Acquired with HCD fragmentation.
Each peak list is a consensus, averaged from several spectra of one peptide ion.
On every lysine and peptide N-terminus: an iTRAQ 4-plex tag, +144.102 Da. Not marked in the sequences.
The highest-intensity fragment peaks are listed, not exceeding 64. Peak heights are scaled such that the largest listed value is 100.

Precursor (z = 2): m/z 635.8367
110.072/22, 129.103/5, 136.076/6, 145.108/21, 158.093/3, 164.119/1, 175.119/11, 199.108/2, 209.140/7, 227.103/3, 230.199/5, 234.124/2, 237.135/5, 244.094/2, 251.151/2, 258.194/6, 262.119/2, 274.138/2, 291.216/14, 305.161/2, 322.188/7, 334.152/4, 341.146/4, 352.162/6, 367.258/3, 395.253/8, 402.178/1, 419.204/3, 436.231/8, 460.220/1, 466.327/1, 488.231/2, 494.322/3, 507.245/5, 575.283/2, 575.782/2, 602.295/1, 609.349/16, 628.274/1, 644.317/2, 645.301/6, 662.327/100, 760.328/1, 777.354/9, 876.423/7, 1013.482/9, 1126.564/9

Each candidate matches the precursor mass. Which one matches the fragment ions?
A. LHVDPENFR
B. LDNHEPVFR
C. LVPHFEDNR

Best fit: A

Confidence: 99%
Peak annotations: 110.072 = imm H; 145.108 = tag ion; 158.093 = y1-NH3; 175.119 = y1; 199.108 = internal-PE-CO; 209.140 = internal-HV-CO; 227.103 = internal-PE; 230.199 = a1; 234.124 = internal-NF-CO; 237.135 = internal-HV; 244.094 = internal-EN; 258.194 = b1; 262.119 = internal-NF; 274.138 = y4-H2O^2; 305.161 = y2-NH3; 322.188 = y2; 341.146 = internal-PEN; 352.162 = internal-HVD; 367.258 = a2; 395.253 = b2; 419.204 = y3-NH3; 436.231 = y3; 466.327 = a3; 494.322 = b3; 507.245 = y8^2; 609.349 = b4; 644.317 = y5-H2O; 645.301 = y5-NH3; 662.327 = y5; 760.328 = y6-NH3; 777.354 = y6; 876.423 = y7; 1013.482 = y8